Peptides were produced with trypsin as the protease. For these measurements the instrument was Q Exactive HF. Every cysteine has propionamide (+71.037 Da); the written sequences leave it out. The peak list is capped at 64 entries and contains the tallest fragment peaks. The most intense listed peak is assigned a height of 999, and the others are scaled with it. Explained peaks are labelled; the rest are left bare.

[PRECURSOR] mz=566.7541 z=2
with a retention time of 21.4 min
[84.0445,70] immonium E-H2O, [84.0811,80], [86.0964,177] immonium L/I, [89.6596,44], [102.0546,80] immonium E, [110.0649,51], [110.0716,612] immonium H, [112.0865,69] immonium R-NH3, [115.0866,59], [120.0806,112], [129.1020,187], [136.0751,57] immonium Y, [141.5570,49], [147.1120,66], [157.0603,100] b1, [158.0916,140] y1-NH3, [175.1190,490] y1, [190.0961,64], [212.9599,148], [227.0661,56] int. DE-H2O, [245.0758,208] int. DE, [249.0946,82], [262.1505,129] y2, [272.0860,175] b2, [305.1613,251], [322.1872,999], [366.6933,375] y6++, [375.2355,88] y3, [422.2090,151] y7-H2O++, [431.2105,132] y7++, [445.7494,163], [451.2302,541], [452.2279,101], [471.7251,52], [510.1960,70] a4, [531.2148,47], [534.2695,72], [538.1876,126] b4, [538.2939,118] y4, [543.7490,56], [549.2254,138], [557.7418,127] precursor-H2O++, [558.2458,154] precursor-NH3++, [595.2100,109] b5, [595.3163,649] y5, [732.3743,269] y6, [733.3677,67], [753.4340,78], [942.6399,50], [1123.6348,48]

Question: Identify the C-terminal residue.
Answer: Arginine, written R.

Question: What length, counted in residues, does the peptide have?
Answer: Residues: 9.

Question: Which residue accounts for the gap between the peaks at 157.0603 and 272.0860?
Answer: Gap of 115.0257 observed, consistent with residue mass 115.0269 for aspartate (D).

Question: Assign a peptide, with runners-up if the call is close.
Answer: [Formyl]-QDEHGYISR
Probability correct: 0.90

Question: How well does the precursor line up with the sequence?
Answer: Error in ppm: -0.8 (calculated m/z 566.7545).

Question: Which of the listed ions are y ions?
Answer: y1, y2, y3, y4, y5, y6 and y7.